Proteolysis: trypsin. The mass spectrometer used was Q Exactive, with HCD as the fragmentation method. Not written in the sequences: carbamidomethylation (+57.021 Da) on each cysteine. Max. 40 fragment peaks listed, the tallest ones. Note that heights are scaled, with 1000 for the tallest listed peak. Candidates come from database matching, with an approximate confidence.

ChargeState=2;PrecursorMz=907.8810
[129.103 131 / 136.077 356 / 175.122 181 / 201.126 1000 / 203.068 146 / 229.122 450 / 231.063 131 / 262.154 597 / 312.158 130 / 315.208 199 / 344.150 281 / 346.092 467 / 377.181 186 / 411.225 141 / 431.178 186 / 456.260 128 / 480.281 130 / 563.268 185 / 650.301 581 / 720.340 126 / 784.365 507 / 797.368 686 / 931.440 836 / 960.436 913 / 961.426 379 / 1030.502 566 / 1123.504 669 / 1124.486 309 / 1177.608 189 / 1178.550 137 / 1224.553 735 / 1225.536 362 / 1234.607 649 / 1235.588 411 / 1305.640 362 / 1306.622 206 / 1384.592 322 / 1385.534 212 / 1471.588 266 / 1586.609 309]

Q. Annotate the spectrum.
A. 201.13 (a_2) | 960.44 (y_7) | 1224.55 (y_9) | 797.37 (y_6) | 1123.50 (y_8) | 262.15 (y_2) | 650.30 (y_5) | 229.12 (b_2) | 136.08 (imm Y) | 1384.59 (y_10) | 344.15 (b_3) | 1471.59 (y_11) | 377.18 (y_3) | 431.18 (b_4) | 563.27 (y_4) | 175.12 (y_1) | 203.07 (internal DS)

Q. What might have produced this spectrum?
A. DIDSCTYYFSWDSR
Chance of being right: 99%

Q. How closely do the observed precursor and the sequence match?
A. From the calculated m/z, 907.8700, an error of +12.2 ppm follows.